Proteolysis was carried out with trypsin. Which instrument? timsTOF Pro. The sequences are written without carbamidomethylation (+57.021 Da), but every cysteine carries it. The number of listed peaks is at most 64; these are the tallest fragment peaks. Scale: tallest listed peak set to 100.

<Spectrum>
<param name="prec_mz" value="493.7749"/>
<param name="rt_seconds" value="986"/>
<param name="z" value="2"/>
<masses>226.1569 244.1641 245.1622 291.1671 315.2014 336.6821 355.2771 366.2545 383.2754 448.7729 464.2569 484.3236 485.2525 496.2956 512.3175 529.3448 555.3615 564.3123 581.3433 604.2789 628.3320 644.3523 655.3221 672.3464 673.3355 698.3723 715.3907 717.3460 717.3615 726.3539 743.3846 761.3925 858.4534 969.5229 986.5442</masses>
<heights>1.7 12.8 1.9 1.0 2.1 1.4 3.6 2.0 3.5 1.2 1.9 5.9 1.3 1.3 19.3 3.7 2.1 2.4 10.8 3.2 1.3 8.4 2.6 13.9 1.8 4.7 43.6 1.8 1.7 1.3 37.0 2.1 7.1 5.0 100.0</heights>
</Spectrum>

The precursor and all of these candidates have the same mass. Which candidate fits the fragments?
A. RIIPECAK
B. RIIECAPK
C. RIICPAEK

Candidate B. A count of matched b and y ions gives 3 for A, 9 for B and 3 for C.

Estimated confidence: 99%
Assignments:
* 244.1641 = y2+
* 315.2014 = y3+
* 336.6821 = b5++
* 355.2771 = a3+
* 366.2545 = b3-NH3+
* 383.2754 = b3+
* 484.3236 = a4+
* 512.3175 = b4+
* 604.2789 = y5+
* 644.3523 = a5+
* 655.3221 = b5-NH3+
* 672.3464 = b5+
* 715.3907 = a6+
* 717.3615 = y6+
* 726.3539 = b6-NH3+
* 743.3846 = b6+
* 986.5442 = precursor+